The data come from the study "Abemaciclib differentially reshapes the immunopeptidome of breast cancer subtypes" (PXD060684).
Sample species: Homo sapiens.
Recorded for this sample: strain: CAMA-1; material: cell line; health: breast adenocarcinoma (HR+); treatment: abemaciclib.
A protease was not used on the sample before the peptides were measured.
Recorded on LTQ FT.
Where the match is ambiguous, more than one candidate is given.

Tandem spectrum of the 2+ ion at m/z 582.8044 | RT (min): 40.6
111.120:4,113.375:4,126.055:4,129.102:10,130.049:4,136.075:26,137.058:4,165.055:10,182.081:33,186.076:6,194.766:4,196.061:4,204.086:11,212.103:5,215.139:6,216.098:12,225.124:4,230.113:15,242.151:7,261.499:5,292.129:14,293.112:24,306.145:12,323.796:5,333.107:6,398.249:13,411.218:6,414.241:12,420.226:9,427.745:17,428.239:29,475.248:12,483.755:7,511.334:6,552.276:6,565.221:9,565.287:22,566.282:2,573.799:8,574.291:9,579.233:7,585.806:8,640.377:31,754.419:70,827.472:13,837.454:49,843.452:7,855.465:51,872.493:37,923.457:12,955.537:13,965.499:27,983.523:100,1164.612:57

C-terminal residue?
Y, that is, tyrosine.

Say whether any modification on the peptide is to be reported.
Negative.

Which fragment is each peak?
y1+ at 182.081 | y7+ at 923.457 | b2+ at 242.151 | b3+ at 398.249 | b4+ at 511.334 | b5+ at 640.377 | b6+ at 754.419 | b7+ at 855.465 | b7++ at 428.239 | b8+ at 983.523 | y2-H2O+ at 292.129 | y2-NH3+ at 293.112 | b2-NH3+ at 225.124 | b7-H2O+ at 837.454 | b8-NH3++ at 483.755 | a7+ at 827.472 | a8+ at 955.537 | precursor-H2O++ at 573.799 | precursor-NH3++ at 574.291 | internal-TQ-H2O at 212.103 | internal-NT at 216.098 | internal-TQ at 230.113 | imm(Y) at 136.075

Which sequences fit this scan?
LQRLENTQY (confident)

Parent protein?
R3H domain-containing protein 4 (R3HDM4, Q96D70), residues 70 to 78.

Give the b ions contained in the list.
b2, b3, b4, b5, b6, b7 and b8.

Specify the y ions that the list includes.
y1 and y7.

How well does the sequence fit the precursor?
The theoretical m/z is 582.8040, which gives an error of +0.7 ppm.